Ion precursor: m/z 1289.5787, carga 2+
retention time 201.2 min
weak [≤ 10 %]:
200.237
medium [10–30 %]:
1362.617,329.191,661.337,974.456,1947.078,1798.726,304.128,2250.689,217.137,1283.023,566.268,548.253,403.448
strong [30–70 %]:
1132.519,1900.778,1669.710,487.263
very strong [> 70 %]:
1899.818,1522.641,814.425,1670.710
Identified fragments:
m/z 329.191: y3 +GPR
m/z 487.263: y5 +SA
m/z 814.425: y8 +PVM
m/z 974.456: y9 +C[Carbamidomethyl]
m/z 1132.519: y11 +AS
m/z 1362.617: y13 +TE
m/z 1522.641: y14 +C[Carbamidomethyl]
m/z 1669.710: y15 +F
m/z 1798.726: y16 +E
m/z 1899.818: y17 +T
m/z 566.268: b5
m/z 548.253: b5-H2O
m/z 661.337: b6-H2O
m/z 217.137: a2
m/z 1670.710: y15 13C
Candidate: MLYGTITEFC[Carbamidomethyl]TEASC[Carbamidomethyl]PVMSAGPR
Estimated confidence: firm
Modified residues: carbamidomethylation on C10 and carbamidomethylation on C15; Elemental formula: C109H172N28O36S4; Theoretical neutral mass: 2577.1372 Da; Backbone bonds with an ion: 11 of 22; Protein match: MOB kinase activator 1A (MOB1A, Q9H8S9); Location: 70-92; Species: Homo sapiens; Measured neutral mass: 2577.143 Da; Order taken from the database: M1-T5, T11-E12, A13-S14, P16-M18, S19-A20, G21-R23

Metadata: Biological source: Homo sapiens. Conditions of this sample: material: peripheral blood mononuclear cell nuclear extract; treatment: none (nuclear proteome); extract: nuclear extract, FASP digest; method: label-free, SAX fractionation; fraction: SAX pH 5. Peptide fragmentation: HCD.